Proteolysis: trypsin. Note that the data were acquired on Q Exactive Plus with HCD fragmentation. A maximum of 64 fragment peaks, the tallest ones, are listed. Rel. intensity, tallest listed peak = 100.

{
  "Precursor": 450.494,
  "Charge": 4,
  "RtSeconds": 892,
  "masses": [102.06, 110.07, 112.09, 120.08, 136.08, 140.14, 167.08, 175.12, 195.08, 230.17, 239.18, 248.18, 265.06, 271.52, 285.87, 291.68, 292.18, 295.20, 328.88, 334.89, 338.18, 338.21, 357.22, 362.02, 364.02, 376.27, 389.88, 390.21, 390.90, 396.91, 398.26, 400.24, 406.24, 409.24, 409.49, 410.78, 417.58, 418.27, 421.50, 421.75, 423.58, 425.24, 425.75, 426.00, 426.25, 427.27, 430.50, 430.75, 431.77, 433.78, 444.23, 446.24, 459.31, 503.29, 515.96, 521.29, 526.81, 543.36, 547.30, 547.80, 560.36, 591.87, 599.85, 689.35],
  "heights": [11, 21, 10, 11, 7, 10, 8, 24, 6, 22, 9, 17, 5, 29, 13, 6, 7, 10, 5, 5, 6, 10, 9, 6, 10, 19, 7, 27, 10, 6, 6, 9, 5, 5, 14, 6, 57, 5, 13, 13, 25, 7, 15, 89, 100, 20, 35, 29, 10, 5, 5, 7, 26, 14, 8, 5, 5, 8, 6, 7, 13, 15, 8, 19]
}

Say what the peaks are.
y1 (175.12); y3 (390.21); y4 (503.29); y6 (689.35); b6³⁺ (389.88); b5-NH3²⁺ (547.30); b7-H3PO4²⁺ (599.85); prec-H3PO4⁴⁺ (426.00); prec-NH3⁴⁺ (446.24); imm(E) (102.06); imm(R-NH3) (112.09); tag ion (230.17); prec-H3PO4⁴⁺ iso1 (426.25)

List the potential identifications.
[TMT6plex]-RK[TMT6plex]S[Phospho]AEGEISQR (confidence 0.98)

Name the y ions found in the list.
y1, y3, y4 and y6.